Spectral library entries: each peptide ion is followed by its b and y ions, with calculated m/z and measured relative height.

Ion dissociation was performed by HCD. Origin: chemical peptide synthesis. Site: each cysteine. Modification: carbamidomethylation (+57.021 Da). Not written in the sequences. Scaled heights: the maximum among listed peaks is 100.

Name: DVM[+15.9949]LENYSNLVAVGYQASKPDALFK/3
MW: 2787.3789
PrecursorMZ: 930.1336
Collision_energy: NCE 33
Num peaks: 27
147.113 14 y1
215.103 34 b2
294.181 20 y2
362.138 100 b3
407.265 4 y3
475.222 12 b4
478.302 17 y4
552.806 5 y10²⁺
604.265 8 b5
634.338 4 y11²⁺
662.848 5 y12²⁺
690.382 58 y6
712.383 4 y13²⁺
747.901 7 y14²⁺
797.435 8 y15²⁺
818.477 10 y7
881.371 7 b7
905.509 22 y8
976.546 24 y9
1093.068 4 y20²⁺
1104.605 10 y10
1157.589 5 y21²⁺
1267.668 8 y11
1324.690 55 y12
1423.758 21 y13
1494.795 37 y14
1593.864 14 y15

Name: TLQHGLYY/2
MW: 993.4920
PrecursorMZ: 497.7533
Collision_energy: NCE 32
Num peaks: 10
182.081 100 y1
215.139 8 b2
343.198 3 b3
345.145 25 y2
480.257 9 b4
537.278 43 b5
650.362 73 b6
652.309 4 y5
813.425 22 b7
893.452 2 y7

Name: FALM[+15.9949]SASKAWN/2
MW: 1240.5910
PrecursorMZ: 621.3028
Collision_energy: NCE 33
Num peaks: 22
133.061 100 y1
219.113 77 b2
319.140 13 y2
332.197 27 b3
426.718 1 b8²⁺
455.708 12 y8²⁺
462.236 2 b9²⁺
479.232 9 b4
512.250 15 y9²⁺
518.272 10 y4
547.769 1 y10²⁺
566.264 2 b5
605.304 20 y5
637.301 2 b6
676.341 14 y6
724.333 1 b7
763.373 45 y7
852.428 3 b8
910.409 22 y8
923.466 14 b9
1023.493 8 y9
1094.530 2 y10

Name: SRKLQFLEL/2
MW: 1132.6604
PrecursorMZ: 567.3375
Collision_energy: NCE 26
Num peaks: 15
132.102 7 y1
244.140 8 b2
261.145 12 y2
374.229 5 y3
380.727 7 b6²⁺
437.269 41 b7²⁺
485.319 10 b4
501.790 100 b8²⁺
521.297 4 y4
613.378 27 b5
649.356 2 y5
760.446 24 b6
873.531 55 b7
890.535 5 y7
1002.573 11 b8

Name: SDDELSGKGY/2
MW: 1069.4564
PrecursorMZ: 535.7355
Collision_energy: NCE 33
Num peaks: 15
182.081 34 y1
203.066 57 b2
239.103 9 y2
318.093 63 b3
367.198 21 y3
424.219 42 y4
445.199 3 b9²⁺
447.136 33 b4
511.251 100 y5
560.220 5 b5
624.335 52 y6
753.378 16 y7
868.405 31 y8
889.390 6 b9
983.432 4 y9

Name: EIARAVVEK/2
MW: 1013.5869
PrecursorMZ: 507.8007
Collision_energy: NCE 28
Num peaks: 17
147.113 58 y1
243.134 6 b2
276.155 35 y2
320.692 5 b6²⁺
370.227 3 b7²⁺
375.224 16 y3
386.737 3 y7²⁺
443.279 18 y8²⁺
470.272 3 b4
474.292 2 y4
541.309 3 b5
545.329 3 y5
640.378 32 b6
701.430 3 y6
739.446 85 b7
772.468 22 y7
868.489 100 b8